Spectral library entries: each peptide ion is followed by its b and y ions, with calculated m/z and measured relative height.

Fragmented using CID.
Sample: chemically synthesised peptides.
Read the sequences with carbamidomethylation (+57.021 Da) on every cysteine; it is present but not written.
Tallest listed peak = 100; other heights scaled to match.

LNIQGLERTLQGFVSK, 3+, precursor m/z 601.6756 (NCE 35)
228.134	16	b2
234.145	1	y2
240.644	1	y4^2
269.155	1	y5^2
333.184	1	y6^2
333.213	1	y3
341.218	6	b3
389.727	1	y7^2
440.250	1	y8^2
462.767	2	b8^2
469.277	4	b4
480.282	1	y4
513.291	6	b9^2
518.301	6	y9^2
526.298	10	b5
537.303	7	y5
569.833	9	b10^2
582.822	10	y10^2
633.862	4	b11^2
639.364	7	y11^2
639.382	7	b6
662.373	1	b12^2
665.362	19	y6
667.875	40	y12^2
731.904	64	y13^2
735.907	1	b13^2
768.425	1	b7
778.446	3	y7
785.441	2	b14^2
788.446	100	y14^2
828.957	2	b15^2
845.468	23	y15^2
879.493	2	y8
924.526	1	b8
1025.574	1	b9
1035.595	1	y9
1138.658	1	b10
1164.637	1	y10
1266.716	1	b11
1323.738	1	b12
1334.743	1	y12

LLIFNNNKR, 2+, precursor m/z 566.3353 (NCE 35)
175.119	2	y1
227.175	24	b2
266.154	1	y4^2
303.214	2	y2
323.175	3	y5^2
340.259	9	b3
396.709	21	y6^2
417.257	4	y3
453.251	100	y7^2
479.279	1	b8^2
487.328	1	b4
509.793	25	y8^2
531.300	9	y4
601.371	1	b5
645.343	32	y5
715.414	1	b6
792.411	64	y6
829.457	1	b7
905.495	35	y7
957.552	2	b8
1018.579	1	y8

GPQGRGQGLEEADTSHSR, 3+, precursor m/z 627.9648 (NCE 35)
175.119	1	y1
200.109	2	y3^2
243.625	5	y4^2
248.635	1	b5^2
262.151	17	y2
277.146	1	b6^2
283.140	4	b3
294.148	18	y5^2
340.162	2	b4
341.175	4	b7^2
351.662	13	y6^2
369.686	4	b8^2
387.180	15	y7^2
399.210	30	y3
426.228	17	b9^2
451.702	19	y8^2
486.242	39	y4
490.749	29	b10^2
496.263	12	b5
516.223	16	y9^2
553.284	5	b6
555.270	34	b11^2
572.765	7	y10^2
587.290	59	y5
590.789	42	b12^2
601.276	26	y11^2
648.302	34	b13^2
665.305	1	y12^2
681.343	24	b7
693.816	4	y13^2
698.826	18	b14^2
702.317	100	y6
738.364	12	b8
742.342	10	b15^2
771.866	4	y14^2
773.354	75	y7
800.377	52	y15^2
810.872	37	b16^2
851.448	33	b9
854.388	12	b17^2
864.406	24	y16^2
902.396	54	y8
912.933	1	y17^2
980.491	23	b10
1031.439	28	y9
1109.533	12	b11
1144.523	1	y10
1180.571	5	b12
1201.544	3	y11
1295.597	7	b13
1386.624	1	y13
1396.645	1	b14
1483.677	1	b15